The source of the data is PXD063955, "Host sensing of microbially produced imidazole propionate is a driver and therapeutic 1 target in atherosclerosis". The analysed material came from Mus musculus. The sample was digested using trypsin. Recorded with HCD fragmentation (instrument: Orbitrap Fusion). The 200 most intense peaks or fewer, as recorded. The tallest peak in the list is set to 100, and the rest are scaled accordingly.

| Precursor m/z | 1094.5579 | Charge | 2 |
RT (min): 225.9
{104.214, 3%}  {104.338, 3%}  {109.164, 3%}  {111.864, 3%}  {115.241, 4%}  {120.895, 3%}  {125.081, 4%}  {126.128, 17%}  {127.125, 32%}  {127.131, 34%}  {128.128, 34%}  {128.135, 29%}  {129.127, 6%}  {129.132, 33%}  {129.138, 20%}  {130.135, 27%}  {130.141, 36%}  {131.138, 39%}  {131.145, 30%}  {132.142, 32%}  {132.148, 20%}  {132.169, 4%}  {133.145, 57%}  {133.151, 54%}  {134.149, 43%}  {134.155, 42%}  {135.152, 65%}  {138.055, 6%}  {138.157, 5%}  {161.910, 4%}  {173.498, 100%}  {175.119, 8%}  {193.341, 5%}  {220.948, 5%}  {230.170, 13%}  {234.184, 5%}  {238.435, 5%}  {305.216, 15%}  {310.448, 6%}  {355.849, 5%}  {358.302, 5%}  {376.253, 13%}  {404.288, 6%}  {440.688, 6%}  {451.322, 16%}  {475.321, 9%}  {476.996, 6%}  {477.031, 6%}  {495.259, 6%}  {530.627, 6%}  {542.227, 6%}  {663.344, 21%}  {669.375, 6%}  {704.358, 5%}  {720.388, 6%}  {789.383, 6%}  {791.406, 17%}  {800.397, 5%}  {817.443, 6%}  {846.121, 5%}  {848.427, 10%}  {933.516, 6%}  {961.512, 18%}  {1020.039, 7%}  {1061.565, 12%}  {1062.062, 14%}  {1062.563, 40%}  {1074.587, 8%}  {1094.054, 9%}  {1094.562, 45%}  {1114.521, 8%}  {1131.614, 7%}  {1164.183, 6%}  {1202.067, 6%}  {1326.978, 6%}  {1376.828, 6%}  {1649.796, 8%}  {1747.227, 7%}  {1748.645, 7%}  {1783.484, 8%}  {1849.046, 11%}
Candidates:
1. [+304.2071]-GWDQGLLGMC[+57.0215]EGEK[+304.2071] [0.99]
Modified residues: a TMTpro tag on the N-terminus, carbamidomethylation on C10 and a TMTpro tag on K14; Molecular formula: C82[13C]14H152N20[15N]4O29S2; Explained intensity: 65%; Bond coverage: 7 of 13; Observed mass: 2187.101 Da; Stretches of unproven order: G1-D3, M9-E13
Assigned peaks: 126.128 -> tag reporter; 127.125 -> tag reporter; 127.131 -> tag reporter; 128.128 -> tag reporter; 128.135 -> tag reporter; 129.127 -> tag reporter; 129.132 -> tag reporter; 129.138 -> tag reporter; 130.135 -> tag reporter; 130.141 -> tag reporter; 131.138 -> tag reporter; 131.145 -> tag reporter; 132.142 -> tag reporter; 132.148 -> tag reporter; 133.145 -> tag reporter; 133.151 -> tag reporter; 134.149 -> tag reporter; 134.155 -> tag reporter; 135.152 -> tag reporter; 305.216 -> intact tag; 451.322 -> y1; 663.344 -> b3; 791.406 -> b4; 848.427 -> b5; 933.516 -> a6; 961.512 -> b6; 1074.587 -> b7; 1094.562 -> parent^2; 1114.521 -> y7; 1131.614 -> b8